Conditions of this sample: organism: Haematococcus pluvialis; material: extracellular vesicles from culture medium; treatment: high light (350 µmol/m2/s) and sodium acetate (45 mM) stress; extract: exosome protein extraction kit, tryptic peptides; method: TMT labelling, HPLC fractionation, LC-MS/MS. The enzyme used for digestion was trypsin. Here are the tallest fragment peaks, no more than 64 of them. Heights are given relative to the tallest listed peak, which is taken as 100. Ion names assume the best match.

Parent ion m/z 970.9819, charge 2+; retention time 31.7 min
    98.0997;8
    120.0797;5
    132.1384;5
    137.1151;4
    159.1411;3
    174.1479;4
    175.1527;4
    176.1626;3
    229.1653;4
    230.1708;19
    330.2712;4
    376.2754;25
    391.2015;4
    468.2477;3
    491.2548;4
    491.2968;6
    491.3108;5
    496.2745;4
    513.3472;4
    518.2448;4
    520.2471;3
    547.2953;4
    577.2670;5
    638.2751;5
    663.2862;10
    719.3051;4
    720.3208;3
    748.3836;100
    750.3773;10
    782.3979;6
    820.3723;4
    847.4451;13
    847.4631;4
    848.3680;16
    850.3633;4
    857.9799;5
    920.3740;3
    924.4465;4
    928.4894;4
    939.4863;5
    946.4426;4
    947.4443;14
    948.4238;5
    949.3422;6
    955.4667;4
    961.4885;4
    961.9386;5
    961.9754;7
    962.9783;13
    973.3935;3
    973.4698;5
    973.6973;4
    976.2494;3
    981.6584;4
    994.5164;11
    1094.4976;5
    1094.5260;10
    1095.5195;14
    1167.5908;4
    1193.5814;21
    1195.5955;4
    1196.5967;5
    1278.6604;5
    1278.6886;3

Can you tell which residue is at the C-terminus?
K, that is, lysine.

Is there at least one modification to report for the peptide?
Yes. What should be reported: a TMT 6/10/11-plex tag on the N-terminus, carbamidomethylation on C1, carbamidomethylation on C11 and a TMT 6/10/11-plex tag on K13.

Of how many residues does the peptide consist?
Length: 13 residues.

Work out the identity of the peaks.
376.2754 = y(1) +K(tmt), 491.2968 = y(2) +D, 748.3836 = y(4) +PC(cam), 847.4631 = y(5) +V, 994.5164 = y(6) +F, 547.2953 = y(7) 2+ +V, 1278.6604 = y(9) +GQ, 663.2862 = b(4), 720.3208 = b(5) +G, 848.3680 = b(6) +Q, 947.4443 = b(7) +V, 1094.5260 = b(8) +F, 1193.5814 = b(9) +V, 491.2548 = a(2), 961.9754 = parent-H2O 2+, 120.0797 = immonium F, 230.1708 = whole tag

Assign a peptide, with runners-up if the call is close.
1. (tmt)-C(cam)EGSGQVFVPC(cam)DK(tmt) (prob. 99%)

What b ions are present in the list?
b4, b5, b6, b7, b8 and b9.